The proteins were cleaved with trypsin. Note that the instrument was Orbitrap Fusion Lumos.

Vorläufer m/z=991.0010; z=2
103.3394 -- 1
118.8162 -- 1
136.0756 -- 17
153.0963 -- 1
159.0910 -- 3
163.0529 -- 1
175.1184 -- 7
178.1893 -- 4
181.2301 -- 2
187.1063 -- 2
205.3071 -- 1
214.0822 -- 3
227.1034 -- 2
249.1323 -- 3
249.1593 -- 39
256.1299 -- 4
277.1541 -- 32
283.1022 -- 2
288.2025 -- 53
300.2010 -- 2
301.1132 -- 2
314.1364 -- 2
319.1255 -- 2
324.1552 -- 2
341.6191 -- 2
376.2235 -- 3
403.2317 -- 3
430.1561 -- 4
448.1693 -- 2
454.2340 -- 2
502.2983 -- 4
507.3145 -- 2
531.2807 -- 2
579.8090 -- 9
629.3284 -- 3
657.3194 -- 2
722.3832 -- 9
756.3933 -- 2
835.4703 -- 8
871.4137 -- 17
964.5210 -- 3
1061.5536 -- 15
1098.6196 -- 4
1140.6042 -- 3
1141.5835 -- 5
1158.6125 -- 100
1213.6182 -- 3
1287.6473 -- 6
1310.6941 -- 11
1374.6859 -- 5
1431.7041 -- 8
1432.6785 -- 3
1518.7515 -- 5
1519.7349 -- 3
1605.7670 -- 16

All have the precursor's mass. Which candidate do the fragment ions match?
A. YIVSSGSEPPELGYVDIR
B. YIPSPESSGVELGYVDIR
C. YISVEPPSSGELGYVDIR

A = YIVSSGSEPPELGYVDIR. The number of matched b and y ions is 18 for A, 8 for B and 9 for C.

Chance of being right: 0.99
Annotation:
  1158.6125 y(10)
  288.2025 y(2)
  249.1593 a(2)
  277.1541 b(2)
  136.0756 Imm-Y
  1605.7670 y(15)
  1061.5536 y(9)
  579.8090 y(10)++
  722.3832 y(6)
  1431.7041 y(13)
  835.4703 y(7)
  175.1184 y(1)
  1287.6473 y(11)
  1374.6859 y(12)
  1518.7515 y(14)
  1141.5835 y(10)-NH3
  502.2983 y(4)
  964.5210 y(8)
  376.2235 b(3)
  1140.6042 y(10)-H2O
  403.2317 y(3)
  657.3194 internal-PPELGY
  324.1552 internal-EPP
  187.1063 internal-VS
  314.1364 internal-SEP
  531.2807 y(9)++
  319.1255 internal-SSGS
  227.1034 internal-EP